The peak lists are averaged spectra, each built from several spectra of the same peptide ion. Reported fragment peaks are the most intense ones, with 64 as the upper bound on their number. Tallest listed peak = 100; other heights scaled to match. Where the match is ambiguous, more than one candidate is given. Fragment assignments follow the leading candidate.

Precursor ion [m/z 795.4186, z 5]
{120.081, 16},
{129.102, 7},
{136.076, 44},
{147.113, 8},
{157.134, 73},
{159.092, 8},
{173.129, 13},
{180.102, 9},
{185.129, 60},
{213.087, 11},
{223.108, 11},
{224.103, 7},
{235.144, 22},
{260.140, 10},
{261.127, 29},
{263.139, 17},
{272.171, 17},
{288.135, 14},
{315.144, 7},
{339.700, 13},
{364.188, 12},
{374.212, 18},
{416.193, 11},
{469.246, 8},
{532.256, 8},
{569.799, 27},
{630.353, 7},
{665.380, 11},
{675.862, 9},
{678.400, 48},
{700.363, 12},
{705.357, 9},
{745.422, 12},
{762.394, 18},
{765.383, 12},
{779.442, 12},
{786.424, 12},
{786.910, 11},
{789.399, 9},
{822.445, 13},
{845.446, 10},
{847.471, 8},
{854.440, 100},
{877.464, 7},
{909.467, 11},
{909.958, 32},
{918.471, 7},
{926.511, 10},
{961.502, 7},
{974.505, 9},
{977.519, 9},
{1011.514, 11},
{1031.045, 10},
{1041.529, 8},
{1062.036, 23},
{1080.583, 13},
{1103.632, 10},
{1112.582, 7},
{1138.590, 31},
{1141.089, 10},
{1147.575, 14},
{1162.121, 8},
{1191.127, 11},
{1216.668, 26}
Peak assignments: y1 147.113, y6 678.400, y6²⁺ 339.700, y7 779.442, y8 926.511, y9 1041.529, y10 1138.590, y10²⁺ 569.799, y13²⁺ 705.357, b2 185.129, b19²⁺ 974.505, b20²⁺ 1031.045, b21²⁺ 1080.583, y1-H2O 129.102, a2 157.134, PD internal 213.087, LM(ox) internal 261.127, imm. F 120.081, imm. Y 136.076
Sequence: AIVTNDSGLM(ox)HVAAALNRPLVALYGPSSPDFTPPLSHK
Confidence: 90%
Mods: oxidation on M10
Molecular formula: C178H282N48O53S
Theoretical neutral mass: 3972.0568 Da
Intensity explained: 41%
Backbone bonds with an ion: 11 of 37
Source protein: Lipopolysaccharide heptosyltransferase 2 (waaF, P37692)
Protein positions: 264-301

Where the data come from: Species sampled: Escherichia coli. Peptide fragmentation: HCD.